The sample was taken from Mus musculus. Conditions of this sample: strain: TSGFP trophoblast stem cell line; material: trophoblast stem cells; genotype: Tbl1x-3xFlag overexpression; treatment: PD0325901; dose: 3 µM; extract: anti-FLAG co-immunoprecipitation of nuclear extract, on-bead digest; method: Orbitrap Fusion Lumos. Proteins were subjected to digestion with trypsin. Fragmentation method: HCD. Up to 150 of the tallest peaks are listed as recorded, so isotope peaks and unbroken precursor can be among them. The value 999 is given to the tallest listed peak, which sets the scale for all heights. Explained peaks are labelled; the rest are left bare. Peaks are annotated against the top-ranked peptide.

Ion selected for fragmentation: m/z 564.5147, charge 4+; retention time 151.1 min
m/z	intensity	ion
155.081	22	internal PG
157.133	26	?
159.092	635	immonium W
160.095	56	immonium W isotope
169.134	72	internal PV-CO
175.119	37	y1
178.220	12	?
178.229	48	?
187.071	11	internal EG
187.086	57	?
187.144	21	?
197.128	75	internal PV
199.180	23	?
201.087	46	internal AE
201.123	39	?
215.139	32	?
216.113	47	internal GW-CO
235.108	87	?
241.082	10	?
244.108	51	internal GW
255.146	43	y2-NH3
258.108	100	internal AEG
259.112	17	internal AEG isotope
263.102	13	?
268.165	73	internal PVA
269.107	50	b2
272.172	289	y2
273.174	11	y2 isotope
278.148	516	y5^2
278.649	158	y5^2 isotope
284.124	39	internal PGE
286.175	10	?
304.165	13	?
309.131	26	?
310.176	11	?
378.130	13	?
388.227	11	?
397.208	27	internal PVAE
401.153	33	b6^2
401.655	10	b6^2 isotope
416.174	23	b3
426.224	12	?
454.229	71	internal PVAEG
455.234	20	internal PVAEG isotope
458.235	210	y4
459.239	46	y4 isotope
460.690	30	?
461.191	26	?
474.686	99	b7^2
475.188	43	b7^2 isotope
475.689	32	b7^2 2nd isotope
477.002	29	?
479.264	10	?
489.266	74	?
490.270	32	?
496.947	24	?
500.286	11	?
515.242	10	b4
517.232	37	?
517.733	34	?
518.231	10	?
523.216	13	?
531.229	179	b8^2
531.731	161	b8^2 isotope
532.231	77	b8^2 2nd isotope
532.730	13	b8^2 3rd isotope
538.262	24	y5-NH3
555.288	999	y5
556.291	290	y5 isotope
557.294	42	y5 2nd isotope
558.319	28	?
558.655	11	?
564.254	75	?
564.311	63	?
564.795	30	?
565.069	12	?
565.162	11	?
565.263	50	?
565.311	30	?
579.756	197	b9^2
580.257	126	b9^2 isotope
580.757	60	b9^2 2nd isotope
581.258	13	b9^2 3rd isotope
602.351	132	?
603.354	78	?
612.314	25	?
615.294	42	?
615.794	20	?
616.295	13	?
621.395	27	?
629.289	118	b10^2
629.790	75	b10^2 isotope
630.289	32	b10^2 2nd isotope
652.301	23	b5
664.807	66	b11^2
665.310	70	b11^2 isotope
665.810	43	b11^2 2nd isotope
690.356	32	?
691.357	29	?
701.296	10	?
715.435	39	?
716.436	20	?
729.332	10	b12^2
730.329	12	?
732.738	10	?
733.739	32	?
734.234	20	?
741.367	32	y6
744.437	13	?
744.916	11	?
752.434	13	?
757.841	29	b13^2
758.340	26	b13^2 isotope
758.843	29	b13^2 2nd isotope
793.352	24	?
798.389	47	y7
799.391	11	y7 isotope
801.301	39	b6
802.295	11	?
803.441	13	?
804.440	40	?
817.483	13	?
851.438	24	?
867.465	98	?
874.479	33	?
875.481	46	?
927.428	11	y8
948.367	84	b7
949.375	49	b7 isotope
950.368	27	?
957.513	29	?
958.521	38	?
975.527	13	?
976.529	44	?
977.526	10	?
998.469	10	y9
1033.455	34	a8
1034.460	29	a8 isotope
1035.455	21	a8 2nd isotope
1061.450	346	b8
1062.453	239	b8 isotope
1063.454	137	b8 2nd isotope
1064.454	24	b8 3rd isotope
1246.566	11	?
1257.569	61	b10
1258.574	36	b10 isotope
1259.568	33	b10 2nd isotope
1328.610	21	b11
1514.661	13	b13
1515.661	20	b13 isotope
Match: MHFVHC[+45.9877]FLPVAEGWPGEPR
Reliability: near certain
Molecular formula: C104H147N27O24S3 | Precursor error: +1.0 ppm | Explained intensity: 76% | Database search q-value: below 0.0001 | Species: Mus musculus